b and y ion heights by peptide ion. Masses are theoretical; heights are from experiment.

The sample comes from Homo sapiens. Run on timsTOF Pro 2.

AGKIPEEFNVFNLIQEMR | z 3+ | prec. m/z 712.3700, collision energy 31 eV
338.676; 50.4 <y5++>
363.195; 42.8 <b7++>
370.245; 93.3 <b4+>
395.218; 47.1 <y6++>
435.202; 11.8 <y3+>
493.751; 84.0 <b9++>
525.774; 49.6 <y8++>
543.285; 31.9 <b10++>
563.261; 89.9 <y4+>
616.819; 58.8 <b11++>
673.841; 37.0 <b12++>
676.345; 100.0 <y5+>
725.383; 58.0 <b7+>
730.383; 22.7 <b13++>
770.385; 31.1 <y12++>
789.429; 9.2 <y6+>
872.451; 39.5 <b8+>
903.472; 52.9 <y7+>
986.494; 49.6 <b9+>
1004.022; 50.4 <y16++>
1050.540; 47.9 <y8+>
1085.563; 30.2 <b10+>
1149.609; 9.2 <y9+>
1232.631; 8.4 <b11+>
1263.651; 25.2 <y10+>
1346.674; 48.7 <b12+>
1459.758; 26.0 <b13+>

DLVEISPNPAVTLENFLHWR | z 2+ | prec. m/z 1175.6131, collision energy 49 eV
361.198; 36.1 <y2+>
457.229; 30.6 <b4+>
498.257; 100.0 <y3+>
570.313; 13.9 <b5+>
657.345; 40.3 <b6+>
754.398; 13.9 <b7+>
758.410; 36.1 <y5+>
868.441; 31.9 <b8+>
1001.495; 15.3 <y7+>
1135.599; 13.9 <b11+>
1215.627; 50.0 <y9+>
1314.695; 13.9 <y10+>
1478.774; 13.9 <b14+>
1482.785; 15.3 <y12+>

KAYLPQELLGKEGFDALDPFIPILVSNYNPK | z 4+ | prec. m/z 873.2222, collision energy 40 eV
476.287; 73.2 <b4+>
572.822; 70.4 <y10++>
573.340; 73.2 <b5+>
635.315; 16.9 <y5+>
722.347; 42.3 <y6+>
821.415; 45.1 <y7+>
880.965; 100.0 <b16++>
934.499; 81.7 <y8+>
1056.609; 14.1 <b9+>
1117.081; 78.9 <b20++>
1144.636; 33.8 <y10+>
1173.623; 50.7 <b21++>

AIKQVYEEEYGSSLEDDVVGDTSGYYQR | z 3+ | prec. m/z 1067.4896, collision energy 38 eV
303.178; 93.4 <y2+>
313.223; 45.0 <b3+>
441.282; 13.2 <b4+>
466.241; 45.0 <y3+>
540.350; 48.3 <b5+>
573.265; 47.2 <y10++>
629.304; 12.1 <y4+>
686.326; 51.7 <y5+>
703.414; 11.0 <b6+>
773.358; 60.4 <y6+>
799.391; 50.5 <b14++>
802.347; 75.8 <y14++>
832.456; 54.9 <b7+>
863.912; 39.6 <b15++>
874.405; 43.9 <y7+>
902.405; 11.0 <y16++>
961.499; 39.6 <b8+>
974.432; 78.0 <y18++>
978.939; 34.1 <b17++>
989.432; 24.2 <y8+>
1028.473; 100.0 <b18++>
1046.454; 65.9 <y9+>
1055.964; 79.1 <y19++>
1078.007; 67.0 <b19++>
1090.542; 26.4 <b9+>
1106.518; 46.1 <b20++>
1145.522; 45.0 <y10+>
1164.032; 22.0 <b21++>
1214.556; 56.1 <b22++>
1244.591; 23.1 <y11+>
1253.605; 30.8 <b10+>
1258.072; 46.1 <b23++>
1286.582; 25.3 <b24++>
1310.626; 24.2 <b11+>
1359.618; 24.2 <y12+>
1368.114; 12.1 <b25++>
1449.646; 29.7 <b26++>
1474.645; 11.0 <y13+>
1484.690; 57.1 <b13+>
1508.670; 45.0 <y26++>
1513.675; 38.5 <b27++>

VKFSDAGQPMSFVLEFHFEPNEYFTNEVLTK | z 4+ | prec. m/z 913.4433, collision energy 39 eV
228.171; 36.5 <b2+>
248.160; 55.8 <y2+>
361.245; 61.5 <y3+>
375.239; 52.9 <b3+>
402.727; 28.9 <y7++>
417.211; 21.2 <b8++>
460.313; 49.0 <y4+>
462.271; 26.9 <b4+>
465.738; 46.1 <b9++>
476.261; 38.5 <y8++>
531.258; 28.9 <b10++>
557.793; 69.2 <y9++>
574.774; 67.3 <b11++>
577.298; 26.0 <b5+>
589.356; 25.0 <y5+>
648.335; 22.1 <b6+>
697.842; 100.0 <b13++>
703.398; 68.3 <y6+>
705.357; 22.1 <b7+>
727.862; 55.8 <y12++>
754.384; 9.6 <b14++>
804.446; 51.0 <y7+>
818.906; 30.8 <b15++>
833.415; 12.5 <b8+>
934.447; 40.4 <y15++>
951.515; 47.1 <y8+>
1007.981; 25.0 <y16++>
1061.508; 23.1 <b10+>
1099.025; 46.1 <b19++>
1114.578; 9.6 <y9+>
1129.044; 28.9 <y18++>
1148.541; 10.6 <b11+>
1178.578; 10.6 <y19++>
1204.573; 12.5 <b21++>
1243.620; 10.6 <y10+>
1252.113; 10.6 <y20++>
1269.094; 71.1 <b22++>
1295.609; 51.0 <b12+>
1295.629; 79.8 <y21++>
1350.626; 22.1 <b23++>
1361.149; 26.9 <y22++>
1394.677; 9.6 <b13+>
1409.675; 51.9 <y23++>

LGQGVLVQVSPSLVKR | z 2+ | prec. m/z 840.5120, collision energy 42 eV
299.171; 38.2 <b3+>
303.214; 41.2 <y2+>
568.345; 14.7 <b6+>
667.414; 32.3 <b7+>
699.451; 80.9 <y6+>
786.483; 16.2 <y7+>
885.552; 45.6 <y8+>
1013.610; 69.1 <y9+>
1112.679; 100.0 <y10+>
1225.763; 33.8 <y11+>
1381.853; 14.7 <y13+>

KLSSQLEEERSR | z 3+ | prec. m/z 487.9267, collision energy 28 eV
262.151; 25.8 <y2+>
338.672; 51.6 <y5++>
523.765; 90.3 <y8++>
547.295; 37.6 <y4+>
567.281; 10.8 <y9++>
610.797; 100.0 <y10++>
644.331; 59.1 <b11++>
667.339; 22.6 <y11++>

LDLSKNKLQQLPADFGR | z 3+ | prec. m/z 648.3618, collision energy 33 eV
229.118; 32.3 <b2+>
331.666; 50.3 <y6++>
342.202; 38.8 <b3+>
379.209; 48.1 <y3+>
429.234; 22.4 <b4+>
456.779; 22.4 <b8++>
494.236; 13.1 <y4+>
516.267; 11.5 <y9++>
520.809; 42.1 <b9++>
565.273; 26.2 <y5+>
584.838; 38.8 <b10++>
641.380; 45.4 <b11++>
662.326; 100.0 <y6+>
693.878; 6.0 <y12++>
725.425; 5.5 <b13++>
757.926; 33.9 <y13++>
775.410; 10.9 <y7+>
782.938; 51.4 <b14++>
799.467; 29.0 <b7+>
801.442; 41.0 <y14++>
857.984; 37.2 <y15++>
903.468; 5.5 <y8+>
912.551; 10.9 <b8+>
915.497; 24.0 <y16++>
1031.527; 18.6 <y9+>
1144.611; 32.8 <y10+>
1168.668; 5.5 <b10+>
1281.753; 10.9 <b11+>

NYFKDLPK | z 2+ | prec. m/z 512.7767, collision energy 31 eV
244.166; 63.6 <y2+>
278.114; 25.2 <b2+>
357.250; 66.7 <y3+>
425.182; 12.1 <b3+>
472.277; 56.5 <y4+>
600.372; 12.1 <y5+>
668.304; 24.2 <b5+>
747.440; 100.0 <y6+>
781.388; 27.3 <b6+>

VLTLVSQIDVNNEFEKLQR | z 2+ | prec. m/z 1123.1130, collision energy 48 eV
526.360; 19.0 <b5+>
544.357; 50.0 <y4+>
673.399; 24.1 <y5+>
854.535; 100.0 <b8+>
1504.775; 19.0 <y12+>